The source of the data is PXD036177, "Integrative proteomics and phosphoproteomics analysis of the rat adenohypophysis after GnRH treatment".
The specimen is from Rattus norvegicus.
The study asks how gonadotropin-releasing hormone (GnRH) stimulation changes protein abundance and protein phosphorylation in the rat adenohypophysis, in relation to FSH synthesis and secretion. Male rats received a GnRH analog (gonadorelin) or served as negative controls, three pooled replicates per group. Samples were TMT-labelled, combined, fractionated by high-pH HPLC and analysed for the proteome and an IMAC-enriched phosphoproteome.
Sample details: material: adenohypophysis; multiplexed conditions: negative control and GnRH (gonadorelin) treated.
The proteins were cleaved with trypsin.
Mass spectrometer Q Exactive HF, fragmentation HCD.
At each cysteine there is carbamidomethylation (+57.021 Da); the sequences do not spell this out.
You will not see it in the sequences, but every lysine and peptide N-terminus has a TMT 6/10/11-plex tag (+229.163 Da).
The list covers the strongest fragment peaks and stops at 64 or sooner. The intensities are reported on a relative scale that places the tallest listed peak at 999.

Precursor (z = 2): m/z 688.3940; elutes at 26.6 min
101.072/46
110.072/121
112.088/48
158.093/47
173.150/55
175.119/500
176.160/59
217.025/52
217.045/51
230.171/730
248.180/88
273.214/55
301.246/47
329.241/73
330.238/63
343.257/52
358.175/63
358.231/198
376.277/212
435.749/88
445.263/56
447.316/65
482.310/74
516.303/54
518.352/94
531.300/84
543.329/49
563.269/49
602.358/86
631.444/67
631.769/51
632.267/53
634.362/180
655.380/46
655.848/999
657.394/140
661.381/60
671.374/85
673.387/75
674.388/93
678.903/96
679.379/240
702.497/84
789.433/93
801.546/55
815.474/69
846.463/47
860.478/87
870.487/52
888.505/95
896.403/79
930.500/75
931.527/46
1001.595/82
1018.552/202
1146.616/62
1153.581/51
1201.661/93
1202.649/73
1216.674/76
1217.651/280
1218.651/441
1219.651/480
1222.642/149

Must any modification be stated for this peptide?
No, none to report.

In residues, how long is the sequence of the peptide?
11 amino acid residues.

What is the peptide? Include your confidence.
* QSASVSVLAER: 99%

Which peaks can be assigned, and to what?
101.07: Imm-Q, 112.09: Imm-R-NH3, 158.09: y1-NH3, 175.12: y1, 230.17: intact tag, 330.24: a1, 358.18: y3-NH3, 358.23: b1, 445.26: b2, 516.30: b3, 674.39: y6, 679.38: prec-H2O^2, 789.43: b6, 860.48: y8, 870.49: b7-H2O, 888.51: b7, 931.53: y9, 1001.60: b8, 1018.55: y10, 1201.66: b10